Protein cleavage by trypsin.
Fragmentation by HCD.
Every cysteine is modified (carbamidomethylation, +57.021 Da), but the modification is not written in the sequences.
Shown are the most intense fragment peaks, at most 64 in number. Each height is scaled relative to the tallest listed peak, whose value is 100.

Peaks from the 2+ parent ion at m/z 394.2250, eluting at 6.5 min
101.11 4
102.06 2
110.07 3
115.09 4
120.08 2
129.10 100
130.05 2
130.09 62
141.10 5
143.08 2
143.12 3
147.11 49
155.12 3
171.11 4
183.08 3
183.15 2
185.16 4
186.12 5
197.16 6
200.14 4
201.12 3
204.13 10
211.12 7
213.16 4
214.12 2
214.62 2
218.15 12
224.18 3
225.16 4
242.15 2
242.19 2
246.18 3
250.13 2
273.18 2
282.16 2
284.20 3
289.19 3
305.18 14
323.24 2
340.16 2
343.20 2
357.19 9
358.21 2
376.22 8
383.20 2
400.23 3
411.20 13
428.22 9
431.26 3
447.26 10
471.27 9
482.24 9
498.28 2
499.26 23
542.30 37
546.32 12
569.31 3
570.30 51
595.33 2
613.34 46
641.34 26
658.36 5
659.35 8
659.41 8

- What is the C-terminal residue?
  Lysine (K).

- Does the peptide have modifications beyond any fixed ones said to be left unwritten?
  Yes, record acetylation on the N-terminus.

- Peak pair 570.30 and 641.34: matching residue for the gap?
  Observed difference: 71.04. Matching residue: alanine (A). Residue mass: 71.04.

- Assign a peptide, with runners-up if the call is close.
  (ac)-SARAAAAK, firm

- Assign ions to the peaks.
  y1-H2O 129.10
y1-NH3 130.09
b6 570.30
y1 147.11
a7 613.34
a6 542.30
b7 641.34
b5 499.26
b4-NH3 411.20
y2 218.15
b3 357.19
b4 428.22
a5 471.27
b5-NH3 482.24
immonium K 101.11
y2-H2O 200.14
int. AA-CO 115.09
y3 289.19
a4 400.23
y5 431.26
b2-H2O 183.08
y2-NH3 201.12
b3-NH3 340.16
b1 130.05
b4 2+ 214.62
a1 102.06
b5 2+ 250.13
y4-NH3 343.20
int. AAA 214.12
int. AA 143.08
Probably mixed in: KLVAATGK/2 at m/z 394.26, with y2 204.13, b2 242.19, y3 305.18, y4 376.22, y5 447.26, y6 546.32, y7 659.41